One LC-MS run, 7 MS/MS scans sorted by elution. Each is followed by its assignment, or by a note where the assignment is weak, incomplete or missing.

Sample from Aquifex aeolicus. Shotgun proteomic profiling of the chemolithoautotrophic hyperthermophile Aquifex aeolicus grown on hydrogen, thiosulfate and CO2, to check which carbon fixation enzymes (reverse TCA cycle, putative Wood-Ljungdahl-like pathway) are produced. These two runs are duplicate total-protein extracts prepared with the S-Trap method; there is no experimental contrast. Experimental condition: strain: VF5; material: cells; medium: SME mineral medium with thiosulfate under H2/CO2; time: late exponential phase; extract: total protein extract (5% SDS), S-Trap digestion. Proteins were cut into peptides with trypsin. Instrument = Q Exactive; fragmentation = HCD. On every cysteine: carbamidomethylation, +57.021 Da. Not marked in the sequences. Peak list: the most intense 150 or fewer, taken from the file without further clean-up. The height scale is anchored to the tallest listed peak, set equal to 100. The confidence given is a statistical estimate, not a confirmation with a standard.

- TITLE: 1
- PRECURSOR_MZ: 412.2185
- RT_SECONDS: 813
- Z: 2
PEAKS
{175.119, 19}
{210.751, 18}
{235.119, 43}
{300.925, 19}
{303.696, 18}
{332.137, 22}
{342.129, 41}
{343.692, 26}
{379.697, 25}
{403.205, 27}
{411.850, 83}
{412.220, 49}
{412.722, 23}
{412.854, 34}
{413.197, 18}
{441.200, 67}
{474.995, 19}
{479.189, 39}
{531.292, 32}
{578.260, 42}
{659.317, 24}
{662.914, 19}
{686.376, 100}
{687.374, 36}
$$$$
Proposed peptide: no confident match
Neutral mass: 822.422 Da

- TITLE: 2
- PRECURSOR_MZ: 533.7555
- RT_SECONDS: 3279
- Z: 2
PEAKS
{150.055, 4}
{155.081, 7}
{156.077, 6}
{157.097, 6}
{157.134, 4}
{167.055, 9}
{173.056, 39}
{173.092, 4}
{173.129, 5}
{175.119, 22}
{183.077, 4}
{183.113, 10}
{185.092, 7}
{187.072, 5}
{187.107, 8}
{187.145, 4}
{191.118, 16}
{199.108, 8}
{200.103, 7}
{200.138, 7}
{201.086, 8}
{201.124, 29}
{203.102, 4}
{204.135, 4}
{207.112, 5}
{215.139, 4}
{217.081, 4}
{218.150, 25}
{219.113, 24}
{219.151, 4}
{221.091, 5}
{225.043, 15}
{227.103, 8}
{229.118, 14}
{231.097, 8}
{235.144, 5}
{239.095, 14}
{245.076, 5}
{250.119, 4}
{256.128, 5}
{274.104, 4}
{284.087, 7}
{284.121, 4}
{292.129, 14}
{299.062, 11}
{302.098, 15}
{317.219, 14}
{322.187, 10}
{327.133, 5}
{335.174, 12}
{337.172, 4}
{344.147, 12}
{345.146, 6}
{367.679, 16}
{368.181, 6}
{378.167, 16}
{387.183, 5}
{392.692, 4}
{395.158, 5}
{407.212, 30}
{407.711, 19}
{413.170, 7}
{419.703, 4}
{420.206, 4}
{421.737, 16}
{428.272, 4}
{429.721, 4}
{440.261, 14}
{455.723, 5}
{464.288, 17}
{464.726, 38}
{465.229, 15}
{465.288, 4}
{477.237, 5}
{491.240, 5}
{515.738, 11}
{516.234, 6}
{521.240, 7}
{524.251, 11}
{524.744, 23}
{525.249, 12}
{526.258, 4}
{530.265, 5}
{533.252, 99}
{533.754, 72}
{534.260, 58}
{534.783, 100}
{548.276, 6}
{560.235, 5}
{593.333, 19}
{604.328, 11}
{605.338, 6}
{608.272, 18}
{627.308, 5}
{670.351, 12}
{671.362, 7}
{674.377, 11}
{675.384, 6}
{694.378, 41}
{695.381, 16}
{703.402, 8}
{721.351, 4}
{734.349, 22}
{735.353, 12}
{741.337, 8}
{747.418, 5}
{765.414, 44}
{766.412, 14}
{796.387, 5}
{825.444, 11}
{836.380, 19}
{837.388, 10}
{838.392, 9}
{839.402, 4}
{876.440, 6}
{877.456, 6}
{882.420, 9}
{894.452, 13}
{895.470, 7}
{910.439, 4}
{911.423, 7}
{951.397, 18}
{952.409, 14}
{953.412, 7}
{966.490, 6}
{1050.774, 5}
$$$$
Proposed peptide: not identified
Neutral mass: 1065.496 Da
A peptide near this m/z would explain some peaks: LDDISGEGMK, 2+, precursor 532.75. Ions: b2 = 229.118, y3 = 335.174, b3 = 344.147, y5 = 521.240, y6 = 608.272, y7 = 721.351, y8 = 836.380

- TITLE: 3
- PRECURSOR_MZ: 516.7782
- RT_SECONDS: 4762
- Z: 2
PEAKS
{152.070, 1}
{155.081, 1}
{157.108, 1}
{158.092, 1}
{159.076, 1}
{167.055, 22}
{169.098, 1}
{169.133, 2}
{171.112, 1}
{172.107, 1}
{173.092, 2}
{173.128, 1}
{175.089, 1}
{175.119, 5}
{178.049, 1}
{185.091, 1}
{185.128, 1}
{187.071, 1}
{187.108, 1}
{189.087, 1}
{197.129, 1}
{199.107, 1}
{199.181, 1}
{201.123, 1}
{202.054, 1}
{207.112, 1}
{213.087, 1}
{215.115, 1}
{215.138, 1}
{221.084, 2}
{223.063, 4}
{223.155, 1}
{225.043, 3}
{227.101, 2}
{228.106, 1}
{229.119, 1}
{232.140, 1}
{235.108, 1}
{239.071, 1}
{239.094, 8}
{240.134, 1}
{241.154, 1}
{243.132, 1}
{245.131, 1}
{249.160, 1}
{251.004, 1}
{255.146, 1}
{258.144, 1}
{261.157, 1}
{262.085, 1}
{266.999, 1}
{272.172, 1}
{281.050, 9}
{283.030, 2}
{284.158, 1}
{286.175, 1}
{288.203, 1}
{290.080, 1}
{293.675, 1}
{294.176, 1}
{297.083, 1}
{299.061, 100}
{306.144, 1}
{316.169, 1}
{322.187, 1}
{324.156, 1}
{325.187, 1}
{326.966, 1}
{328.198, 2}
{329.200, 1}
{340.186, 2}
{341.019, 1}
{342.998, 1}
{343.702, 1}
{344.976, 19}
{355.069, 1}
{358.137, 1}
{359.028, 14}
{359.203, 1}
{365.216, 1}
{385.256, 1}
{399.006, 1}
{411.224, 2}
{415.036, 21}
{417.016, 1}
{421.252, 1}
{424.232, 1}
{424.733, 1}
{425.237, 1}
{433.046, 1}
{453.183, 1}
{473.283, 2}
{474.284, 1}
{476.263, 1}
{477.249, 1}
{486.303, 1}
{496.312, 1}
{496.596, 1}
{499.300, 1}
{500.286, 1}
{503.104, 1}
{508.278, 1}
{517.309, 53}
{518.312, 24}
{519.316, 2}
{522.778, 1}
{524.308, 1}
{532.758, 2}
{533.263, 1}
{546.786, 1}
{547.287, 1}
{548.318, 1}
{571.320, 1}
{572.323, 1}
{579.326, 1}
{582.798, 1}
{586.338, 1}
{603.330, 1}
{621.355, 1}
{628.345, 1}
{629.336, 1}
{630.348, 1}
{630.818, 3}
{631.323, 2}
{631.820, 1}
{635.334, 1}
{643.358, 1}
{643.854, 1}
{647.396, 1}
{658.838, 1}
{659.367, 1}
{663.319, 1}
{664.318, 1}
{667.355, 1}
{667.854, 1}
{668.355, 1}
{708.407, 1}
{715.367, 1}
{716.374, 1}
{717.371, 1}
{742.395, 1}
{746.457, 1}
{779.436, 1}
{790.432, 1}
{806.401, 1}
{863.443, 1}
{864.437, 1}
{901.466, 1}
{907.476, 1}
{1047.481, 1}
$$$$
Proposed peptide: not identified
Neutral mass: 1031.542 Da

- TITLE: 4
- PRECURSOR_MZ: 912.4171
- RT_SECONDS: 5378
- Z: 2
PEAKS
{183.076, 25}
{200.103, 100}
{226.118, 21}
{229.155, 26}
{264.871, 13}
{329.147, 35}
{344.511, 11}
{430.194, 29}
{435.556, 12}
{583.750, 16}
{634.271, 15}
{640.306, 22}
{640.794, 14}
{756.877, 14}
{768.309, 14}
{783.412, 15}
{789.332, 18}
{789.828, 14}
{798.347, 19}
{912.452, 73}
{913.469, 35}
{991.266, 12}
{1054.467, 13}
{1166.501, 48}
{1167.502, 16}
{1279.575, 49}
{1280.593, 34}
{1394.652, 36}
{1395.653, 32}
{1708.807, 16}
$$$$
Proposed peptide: no confident match
Neutral mass: 1822.820 Da

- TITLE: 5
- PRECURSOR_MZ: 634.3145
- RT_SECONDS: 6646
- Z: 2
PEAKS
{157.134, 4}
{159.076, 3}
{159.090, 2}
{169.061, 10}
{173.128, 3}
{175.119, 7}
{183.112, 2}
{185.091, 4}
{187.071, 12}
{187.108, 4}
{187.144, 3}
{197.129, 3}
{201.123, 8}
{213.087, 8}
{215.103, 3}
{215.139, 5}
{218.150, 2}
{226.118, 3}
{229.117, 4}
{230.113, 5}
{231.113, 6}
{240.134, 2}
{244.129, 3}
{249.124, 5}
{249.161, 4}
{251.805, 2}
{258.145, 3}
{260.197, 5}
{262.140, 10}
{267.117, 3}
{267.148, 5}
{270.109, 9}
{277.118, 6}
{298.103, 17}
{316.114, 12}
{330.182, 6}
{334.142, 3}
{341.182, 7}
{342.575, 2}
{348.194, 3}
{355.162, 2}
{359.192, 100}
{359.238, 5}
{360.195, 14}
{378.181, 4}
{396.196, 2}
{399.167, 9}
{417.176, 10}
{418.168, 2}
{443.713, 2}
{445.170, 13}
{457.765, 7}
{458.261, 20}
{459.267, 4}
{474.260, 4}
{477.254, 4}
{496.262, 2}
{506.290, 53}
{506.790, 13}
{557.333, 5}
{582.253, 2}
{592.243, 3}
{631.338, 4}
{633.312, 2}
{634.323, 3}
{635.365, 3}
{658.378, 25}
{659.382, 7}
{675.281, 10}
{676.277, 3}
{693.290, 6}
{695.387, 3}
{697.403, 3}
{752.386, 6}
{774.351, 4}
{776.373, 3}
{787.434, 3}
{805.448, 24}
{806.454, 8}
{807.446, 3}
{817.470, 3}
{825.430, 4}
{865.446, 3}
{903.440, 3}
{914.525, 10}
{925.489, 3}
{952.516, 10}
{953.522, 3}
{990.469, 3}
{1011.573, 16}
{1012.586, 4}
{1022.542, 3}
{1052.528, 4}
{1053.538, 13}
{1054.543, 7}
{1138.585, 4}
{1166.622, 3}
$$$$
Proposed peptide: unidentified
Neutral mass: 1266.614 Da

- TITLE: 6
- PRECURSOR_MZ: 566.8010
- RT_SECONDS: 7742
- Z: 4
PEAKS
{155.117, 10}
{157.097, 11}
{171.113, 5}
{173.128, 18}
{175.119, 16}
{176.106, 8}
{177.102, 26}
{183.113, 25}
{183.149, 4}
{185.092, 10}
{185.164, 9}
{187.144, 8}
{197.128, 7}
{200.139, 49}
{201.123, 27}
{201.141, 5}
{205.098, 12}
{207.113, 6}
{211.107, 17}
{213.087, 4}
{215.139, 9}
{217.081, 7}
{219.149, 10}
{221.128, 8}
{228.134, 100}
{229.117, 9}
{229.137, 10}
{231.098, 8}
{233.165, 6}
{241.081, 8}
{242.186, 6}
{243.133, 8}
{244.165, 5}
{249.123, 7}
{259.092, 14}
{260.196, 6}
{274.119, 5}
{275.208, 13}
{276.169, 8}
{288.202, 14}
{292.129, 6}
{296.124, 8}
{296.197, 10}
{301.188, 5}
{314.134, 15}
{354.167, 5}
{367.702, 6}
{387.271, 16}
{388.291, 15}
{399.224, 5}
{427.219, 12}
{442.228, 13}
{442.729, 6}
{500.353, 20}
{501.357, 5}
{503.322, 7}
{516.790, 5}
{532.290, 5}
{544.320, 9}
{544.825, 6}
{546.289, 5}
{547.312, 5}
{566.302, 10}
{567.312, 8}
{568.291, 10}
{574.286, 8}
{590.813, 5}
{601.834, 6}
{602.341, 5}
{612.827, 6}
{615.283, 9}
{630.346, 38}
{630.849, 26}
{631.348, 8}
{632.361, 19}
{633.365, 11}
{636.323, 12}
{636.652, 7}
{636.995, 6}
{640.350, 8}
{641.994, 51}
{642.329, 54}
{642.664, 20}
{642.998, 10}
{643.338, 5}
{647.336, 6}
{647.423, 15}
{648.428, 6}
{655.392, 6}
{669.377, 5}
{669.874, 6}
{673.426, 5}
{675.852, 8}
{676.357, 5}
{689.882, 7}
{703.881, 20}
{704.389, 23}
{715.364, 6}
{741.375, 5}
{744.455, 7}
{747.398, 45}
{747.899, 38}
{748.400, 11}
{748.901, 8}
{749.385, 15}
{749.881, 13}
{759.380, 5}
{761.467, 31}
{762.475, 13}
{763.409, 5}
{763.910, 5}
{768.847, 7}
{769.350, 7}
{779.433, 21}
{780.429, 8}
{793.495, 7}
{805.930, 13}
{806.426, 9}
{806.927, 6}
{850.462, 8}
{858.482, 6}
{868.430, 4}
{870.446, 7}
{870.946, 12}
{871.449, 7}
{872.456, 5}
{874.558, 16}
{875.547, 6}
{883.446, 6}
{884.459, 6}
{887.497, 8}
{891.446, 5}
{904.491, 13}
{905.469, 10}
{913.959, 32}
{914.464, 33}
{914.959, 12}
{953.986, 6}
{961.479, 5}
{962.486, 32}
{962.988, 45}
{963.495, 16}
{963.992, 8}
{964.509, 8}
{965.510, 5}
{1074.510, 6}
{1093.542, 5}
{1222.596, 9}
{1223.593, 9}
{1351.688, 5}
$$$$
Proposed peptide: no confident match
Neutral mass: 2263.175 Da

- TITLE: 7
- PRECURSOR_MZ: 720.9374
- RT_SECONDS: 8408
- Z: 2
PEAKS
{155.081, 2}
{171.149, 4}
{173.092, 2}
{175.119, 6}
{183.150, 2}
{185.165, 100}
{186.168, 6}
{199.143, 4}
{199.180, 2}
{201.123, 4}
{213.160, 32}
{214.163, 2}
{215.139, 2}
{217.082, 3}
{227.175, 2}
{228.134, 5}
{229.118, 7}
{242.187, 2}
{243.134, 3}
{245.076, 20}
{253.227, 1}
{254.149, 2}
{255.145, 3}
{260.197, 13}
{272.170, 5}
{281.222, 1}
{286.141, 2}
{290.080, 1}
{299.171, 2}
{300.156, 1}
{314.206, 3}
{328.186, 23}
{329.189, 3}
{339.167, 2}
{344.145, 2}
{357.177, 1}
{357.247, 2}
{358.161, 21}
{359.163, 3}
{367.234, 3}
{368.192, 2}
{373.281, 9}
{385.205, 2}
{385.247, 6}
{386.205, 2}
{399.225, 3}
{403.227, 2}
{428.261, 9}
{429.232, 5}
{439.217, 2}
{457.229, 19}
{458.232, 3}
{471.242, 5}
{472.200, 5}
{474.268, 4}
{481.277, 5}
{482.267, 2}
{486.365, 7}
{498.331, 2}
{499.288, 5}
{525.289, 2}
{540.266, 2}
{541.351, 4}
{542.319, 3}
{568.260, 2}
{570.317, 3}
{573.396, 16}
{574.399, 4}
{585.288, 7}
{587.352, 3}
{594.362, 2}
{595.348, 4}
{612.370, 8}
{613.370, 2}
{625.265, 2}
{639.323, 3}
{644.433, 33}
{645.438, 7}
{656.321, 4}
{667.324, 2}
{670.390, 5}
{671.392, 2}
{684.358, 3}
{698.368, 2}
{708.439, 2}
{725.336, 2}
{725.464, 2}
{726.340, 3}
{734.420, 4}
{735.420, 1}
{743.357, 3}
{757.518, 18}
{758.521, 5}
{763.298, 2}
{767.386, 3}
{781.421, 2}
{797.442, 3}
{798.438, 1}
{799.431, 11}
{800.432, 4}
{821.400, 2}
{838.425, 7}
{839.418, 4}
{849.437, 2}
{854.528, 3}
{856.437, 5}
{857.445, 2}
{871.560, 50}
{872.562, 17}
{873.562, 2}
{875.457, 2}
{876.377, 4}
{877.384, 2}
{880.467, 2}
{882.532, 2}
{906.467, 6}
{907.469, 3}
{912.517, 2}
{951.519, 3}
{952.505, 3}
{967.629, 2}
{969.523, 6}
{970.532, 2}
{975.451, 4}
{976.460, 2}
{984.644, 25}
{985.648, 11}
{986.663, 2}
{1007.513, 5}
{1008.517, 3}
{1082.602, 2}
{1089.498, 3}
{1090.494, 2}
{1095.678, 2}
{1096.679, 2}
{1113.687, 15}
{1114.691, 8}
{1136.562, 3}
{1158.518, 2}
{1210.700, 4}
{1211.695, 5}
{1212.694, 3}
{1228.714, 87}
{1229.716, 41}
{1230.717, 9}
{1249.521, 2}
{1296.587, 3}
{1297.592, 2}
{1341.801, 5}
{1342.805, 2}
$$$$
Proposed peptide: not identified
Neutral mass: 1439.860 Da